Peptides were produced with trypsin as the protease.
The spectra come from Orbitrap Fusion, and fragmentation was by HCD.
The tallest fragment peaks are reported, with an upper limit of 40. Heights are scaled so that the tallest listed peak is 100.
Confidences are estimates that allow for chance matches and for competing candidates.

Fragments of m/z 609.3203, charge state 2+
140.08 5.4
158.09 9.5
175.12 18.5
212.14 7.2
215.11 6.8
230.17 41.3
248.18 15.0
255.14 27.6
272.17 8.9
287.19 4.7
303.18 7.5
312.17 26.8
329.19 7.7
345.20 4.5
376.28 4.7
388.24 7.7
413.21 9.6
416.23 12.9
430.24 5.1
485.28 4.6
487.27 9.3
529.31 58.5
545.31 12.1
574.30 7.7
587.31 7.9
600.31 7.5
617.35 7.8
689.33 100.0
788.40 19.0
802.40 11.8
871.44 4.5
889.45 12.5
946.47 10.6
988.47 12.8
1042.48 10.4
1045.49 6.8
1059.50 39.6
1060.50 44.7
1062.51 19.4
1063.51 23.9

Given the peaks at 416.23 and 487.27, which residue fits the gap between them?
They sit 71.04 apart, and that matches alanine (A) (residue mass 71.04).

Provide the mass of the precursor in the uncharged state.
1216.626 Da, i.e. (m/z − 1.00728) × 2.

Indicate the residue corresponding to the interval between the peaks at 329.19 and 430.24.
The step is 101.05; threonine (T) has residue mass 101.05 and matches it.

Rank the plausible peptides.
[+229.1629]-GEASDVTGPR
Confidence in the match: confident

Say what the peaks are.
175.12,y1
272.17,y2
329.19,y3
430.24,y4
529.31,y5
802.40,y8
287.19,b1
416.23,b2
487.27,b3
574.30,b4
689.33,b5
788.40,b6
889.45,b7
946.47,b8
158.09,y1-NH3
255.14,y2-NH3
312.17,y3-NH3
413.21,y4-NH3
871.44,b7-H2O
388.24,a2
600.31,prec-H2O 2+
230.17,tag ion

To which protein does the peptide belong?
Sodium/potassium/calcium exchanger 2 (Slc24a2, O54701), residues 69 to 78.

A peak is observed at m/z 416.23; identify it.
m/z 416.23 is due to b2, that is, the first 2 residues (GE), charge 1+.